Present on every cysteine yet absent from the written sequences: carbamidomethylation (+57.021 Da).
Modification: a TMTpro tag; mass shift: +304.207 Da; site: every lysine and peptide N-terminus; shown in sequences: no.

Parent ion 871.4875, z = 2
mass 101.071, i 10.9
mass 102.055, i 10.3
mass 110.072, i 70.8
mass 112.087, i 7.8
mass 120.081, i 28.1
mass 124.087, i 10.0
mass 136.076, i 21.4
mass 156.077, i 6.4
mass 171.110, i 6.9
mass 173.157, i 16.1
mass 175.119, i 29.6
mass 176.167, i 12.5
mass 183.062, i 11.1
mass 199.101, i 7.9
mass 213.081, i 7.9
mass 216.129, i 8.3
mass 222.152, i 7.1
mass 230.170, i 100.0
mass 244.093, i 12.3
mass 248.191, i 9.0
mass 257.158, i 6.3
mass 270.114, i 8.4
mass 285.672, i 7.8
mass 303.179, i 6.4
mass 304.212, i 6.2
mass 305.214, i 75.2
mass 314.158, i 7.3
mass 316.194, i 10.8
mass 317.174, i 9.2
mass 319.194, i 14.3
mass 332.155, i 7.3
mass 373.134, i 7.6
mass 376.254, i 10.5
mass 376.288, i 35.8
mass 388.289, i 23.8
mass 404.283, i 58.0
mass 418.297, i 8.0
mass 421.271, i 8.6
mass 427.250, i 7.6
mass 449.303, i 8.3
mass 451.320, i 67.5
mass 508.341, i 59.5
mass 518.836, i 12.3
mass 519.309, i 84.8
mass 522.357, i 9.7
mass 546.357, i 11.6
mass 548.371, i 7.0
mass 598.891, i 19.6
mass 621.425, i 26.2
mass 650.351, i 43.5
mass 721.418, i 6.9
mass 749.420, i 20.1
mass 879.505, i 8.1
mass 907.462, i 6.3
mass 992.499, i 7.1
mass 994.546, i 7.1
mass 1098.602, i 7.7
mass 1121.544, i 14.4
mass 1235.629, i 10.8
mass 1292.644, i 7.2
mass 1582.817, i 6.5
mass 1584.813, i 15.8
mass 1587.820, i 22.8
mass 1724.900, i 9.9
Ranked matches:
- VDMVNEEIGK - almost certain, 99%
Chemical formula: C63[13C]14H130N14[15N]4O24S | Theoretical neutral mass: 1740.9577 Da | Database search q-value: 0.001
Peaks accounted for:
mass 101.071, i 10.9, ann unknown
mass 102.055, i 10.3, ann imm. E
mass 110.072, i 70.8, ann unknown
mass 112.087, i 7.8, ann unknown
mass 120.081, i 28.1, ann unknown
mass 124.087, i 10.0, ann unknown
mass 136.076, i 21.4, ann unknown
mass 156.077, i 6.4, ann unknown
mass 171.110, i 6.9, ann unknown
mass 173.157, i 16.1, ann unknown
mass 175.119, i 29.6, ann unknown
mass 176.167, i 12.5, ann unknown
mass 183.062, i 11.1, ann unknown
mass 199.101, i 7.9, ann unknown
mass 213.081, i 7.9, ann unknown
mass 216.129, i 8.3, ann unknown
mass 222.152, i 7.1, ann unknown
mass 230.170, i 100.0, ann unknown
mass 244.093, i 12.3, ann unknown
mass 248.191, i 9.0, ann unknown
mass 257.158, i 6.3, ann unknown
mass 270.114, i 8.4, ann unknown
mass 285.672, i 7.8, ann unknown
mass 303.179, i 6.4, ann unknown
mass 304.212, i 6.2, ann unknown
mass 305.214, i 75.2, ann whole tag
mass 314.158, i 7.3, ann unknown
mass 316.194, i 10.8, ann unknown
mass 317.174, i 9.2, ann unknown
mass 319.194, i 14.3, ann unknown
mass 332.155, i 7.3, ann unknown
mass 373.134, i 7.6, ann internal-NEE
mass 376.254, i 10.5, ann unknown
mass 376.288, i 35.8, ann a1
mass 388.289, i 23.8, ann unknown
mass 404.283, i 58.0, ann b1
mass 418.297, i 8.0, ann unknown
mass 421.271, i 8.6, ann unknown
mass 427.250, i 7.6, ann unknown
mass 449.303, i 8.3, ann unknown
mass 451.320, i 67.5, ann y1
mass 508.341, i 59.5, ann y2
mass 518.836, i 12.3, ann unknown
mass 519.309, i 84.8, ann b2
mass 522.357, i 9.7, ann unknown
mass 546.357, i 11.6, ann unknown
mass 548.371, i 7.0, ann unknown
mass 598.891, i 19.6, ann unknown
mass 621.425, i 26.2, ann y3
mass 650.351, i 43.5, ann b3
mass 721.418, i 6.9, ann a4
mass 749.420, i 20.1, ann b4
mass 879.505, i 8.1, ann y5
mass 907.462, i 6.3, ann unknown
mass 992.499, i 7.1, ann b6
mass 994.546, i 7.1, ann unknown
mass 1098.602, i 7.7, ann unknown
mass 1121.544, i 14.4, ann b7
mass 1235.629, i 10.8, ann unknown
mass 1292.644, i 7.2, ann unknown
mass 1582.817, i 6.5, ann unknown
mass 1584.813, i 15.8, ann unknown
mass 1587.820, i 22.8, ann unknown
mass 1724.900, i 9.9, ann unknown

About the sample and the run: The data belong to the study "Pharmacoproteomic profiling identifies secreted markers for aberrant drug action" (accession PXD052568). The sample derives from Homo sapiens. The peptides come from proteins digested with trypsin.